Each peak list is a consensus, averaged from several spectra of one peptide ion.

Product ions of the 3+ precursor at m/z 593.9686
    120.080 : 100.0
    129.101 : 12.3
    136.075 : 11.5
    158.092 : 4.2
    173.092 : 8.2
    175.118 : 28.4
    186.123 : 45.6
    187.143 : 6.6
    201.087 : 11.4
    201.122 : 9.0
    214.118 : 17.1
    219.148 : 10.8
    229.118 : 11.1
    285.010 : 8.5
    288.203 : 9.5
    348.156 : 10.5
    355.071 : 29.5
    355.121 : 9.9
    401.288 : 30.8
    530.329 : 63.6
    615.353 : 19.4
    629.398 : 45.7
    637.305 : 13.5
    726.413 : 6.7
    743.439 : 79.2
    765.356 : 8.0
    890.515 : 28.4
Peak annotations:
y1: 175.118
y2: 288.203
y3: 401.288
y4: 530.329
y5: 629.398
y6: 743.439
y7: 890.515
b2: 201.087
b3: 348.156
y1-NH3: 158.092
y6-NH3: 726.413
a2: 173.092
internal-NV-CO: 186.123
internal-VE-CO: 201.122
internal-NV: 214.118
internal-VE: 229.118
Imm-F: 120.080
Peptide call: EAFVEENAFNVEILR (prob. 99%)
Mods: none | Elemental formula: C80H122N20O26 | Bond coverage: 9 of 14 | Protein: Desmocollin-3 (DSC3, Q14574) | Position in protein: 361-375

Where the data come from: Derived from Homo sapiens. Fragmentation was done with HCD.